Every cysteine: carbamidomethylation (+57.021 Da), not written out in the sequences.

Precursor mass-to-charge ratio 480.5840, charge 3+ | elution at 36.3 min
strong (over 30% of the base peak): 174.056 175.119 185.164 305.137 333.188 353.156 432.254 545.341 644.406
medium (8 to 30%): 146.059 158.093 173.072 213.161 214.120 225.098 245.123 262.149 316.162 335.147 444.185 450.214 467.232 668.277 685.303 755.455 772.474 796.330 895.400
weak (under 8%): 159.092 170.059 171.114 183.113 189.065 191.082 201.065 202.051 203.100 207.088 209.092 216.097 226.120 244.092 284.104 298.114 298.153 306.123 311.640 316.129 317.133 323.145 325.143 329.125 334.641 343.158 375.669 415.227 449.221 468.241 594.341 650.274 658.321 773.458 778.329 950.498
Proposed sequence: HSQPW(+31.99)QVLVASR
Probability: 0.90
Explained intensity: 71% | Cleavages seen: 10 of 11 | Protein match: Prostate-specific antigen (KLK3, P07288) | Residues: 34-45 | Protein's organism: Homo sapiens | Measured neutral mass: 1438.730 Da
Annotation: 175.12 = y1 | 262.15 = y2 | 333.19 = y3 | 432.25 = y4 | 545.34 = y5 | 644.41 = y6 | 772.47 = y7 | 225.10 = b2 | 353.16 = b3 | 450.21 = b4 | 668.28 = b5 | 334.64 = b5²⁺ | 796.33 = b6 | 895.40 = b7 | 158.09 = y1-NH3 | 245.12 = y2-NH3 | 316.16 = y3-NH3 | 415.23 = y4-NH3 | 755.46 = y7-NH3 | 207.09 = b2-H2O | 335.15 = b3-H2O | 650.27 = b5-H2O | 778.33 = b6-H2O | 171.11 = internal VA | 185.16 = internal VL-CO | 213.16 = internal VL | 216.10 = internal SQ | 226.12 = internal QP | 316.13 = internal PW(+31.99) | 444.19 = internal QPW(+31.99) | 159.09 = imm(W)

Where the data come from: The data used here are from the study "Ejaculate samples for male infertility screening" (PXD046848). Sample species: Homo sapiens. Sample details: material: whole ejaculate; clinical group: healthy normozoospermic fertile. Proteins were subjected to digestion with trypsin. The mass spectrometer was Q Exactive HF.